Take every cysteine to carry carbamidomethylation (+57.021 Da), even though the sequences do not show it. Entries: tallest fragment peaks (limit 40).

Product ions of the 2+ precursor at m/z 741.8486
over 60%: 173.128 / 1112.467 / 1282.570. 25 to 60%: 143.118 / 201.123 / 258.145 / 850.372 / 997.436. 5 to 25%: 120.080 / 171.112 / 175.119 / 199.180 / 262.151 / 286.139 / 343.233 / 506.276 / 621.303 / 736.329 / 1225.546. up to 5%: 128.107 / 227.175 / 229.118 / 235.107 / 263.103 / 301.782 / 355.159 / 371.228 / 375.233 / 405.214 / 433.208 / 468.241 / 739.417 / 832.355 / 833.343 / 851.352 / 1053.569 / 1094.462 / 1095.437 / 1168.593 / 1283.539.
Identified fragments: 175.12 (y1); 262.15 (y2); 375.23 (y3); 506.28 (y4); 621.30 (y5); 736.33 (y6); 850.37 (y7); 997.44 (y8); 1112.47 (y9); 1225.55 (y10); 1282.57 (y11); 201.12 (b2); 258.15 (b3); 371.23 (b4); 832.36 (y7-H2O); 833.34 (y7-NH3); 1094.46 (y9-H2O); 1095.44 (y9-NH3); 468.24 (b5-H2O); 173.13 (a2); 343.23 (a4); 143.12 (IG-CO internal); 171.11 (IG internal); 229.12 (ID internal); 235.11 (DF-CO internal); 263.10 (DF internal); 286.14 (GID internal); 433.21 (GIDF internal); 120.08 (Imm-F)
Top hit: SIGIDFNDDMLSR, 0.99
Modified residues: none
Mass error: +0.4 ppm
Matched intensity: 96%
Cleavages seen: 11 of 12
Precursor neutral mass: 1481.683 Da
Order taken from the database: S1-I2

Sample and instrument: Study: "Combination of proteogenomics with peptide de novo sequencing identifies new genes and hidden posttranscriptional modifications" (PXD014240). The biological material was derived from Sordaria macrospora. Experimental condition: strain: R19027 (wild type); genotype: wild type; genome: PRJNA391581; material: mycelium; time: 7 days; medium: BMM liquid medium; method: trypsin digestion, pH 8. Proteolytic enzyme: trypsin.